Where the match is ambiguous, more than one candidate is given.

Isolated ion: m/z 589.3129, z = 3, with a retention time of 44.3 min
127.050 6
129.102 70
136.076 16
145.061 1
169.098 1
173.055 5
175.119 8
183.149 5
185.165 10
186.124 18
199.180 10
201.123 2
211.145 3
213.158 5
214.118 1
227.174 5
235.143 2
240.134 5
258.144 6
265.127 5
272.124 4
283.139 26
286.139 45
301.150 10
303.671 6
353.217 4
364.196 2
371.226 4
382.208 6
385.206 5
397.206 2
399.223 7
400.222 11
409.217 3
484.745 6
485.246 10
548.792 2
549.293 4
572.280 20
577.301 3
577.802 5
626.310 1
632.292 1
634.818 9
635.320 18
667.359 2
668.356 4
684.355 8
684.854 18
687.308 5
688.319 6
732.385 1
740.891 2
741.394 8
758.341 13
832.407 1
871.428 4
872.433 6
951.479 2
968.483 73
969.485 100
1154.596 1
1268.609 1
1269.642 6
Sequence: GDIIVN[Deamidated]GKPIADYFSR (firm)
Mods: deamidation on N6
Elemental formula: C80H124N20O25
Monoisotopic mass: 1764.9046 Da
Mass error: +6.9 ppm
Bond coverage: 13 of 15
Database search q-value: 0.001
Measured neutral mass: 1764.917 Da
Order not shown by the fragments: G1-D2, F14-S15
Labelled peaks: 175.12 = y1, 409.22 = y3, 572.28 = y4, 687.31 = y5, 758.34 = y6, 871.43 = y7, 968.48 = y8, 484.75 = y8++, 548.79 = y9++, 577.30 = y10++, 1268.61 = y11, 634.82 = y11++, 684.36 = y12++, 740.89 = y13++, 173.06 = b2, 286.14 = b3, 399.22 = b4, 626.31 = y11-NH3++, 732.39 = y13-NH3++, 145.06 = a2, 258.14 = a3, 371.23 = a4, 272.12 = internal-VN[Deamidated]G, 301.15 = internal-N[Deamidated]GK, 385.21 = internal-IVN[Deamidated]G, 397.21 = internal-PIAD, 136.08 = Imm-Y

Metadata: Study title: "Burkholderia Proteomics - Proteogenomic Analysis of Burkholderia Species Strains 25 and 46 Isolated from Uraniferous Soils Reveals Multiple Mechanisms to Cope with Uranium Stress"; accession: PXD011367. Source species: Burkholderia sp. H5.7(2011). Sample conditions: strain: SRS-46; genome: SAMN08567954; material: cells; treatment: untreated (no uranium); dose: 0 µM uranium; time: 1 day; medium: 4 M medium with 0.04% yeast extract. The sample was digested using trypsin. Note that the instrument was Q Exactive.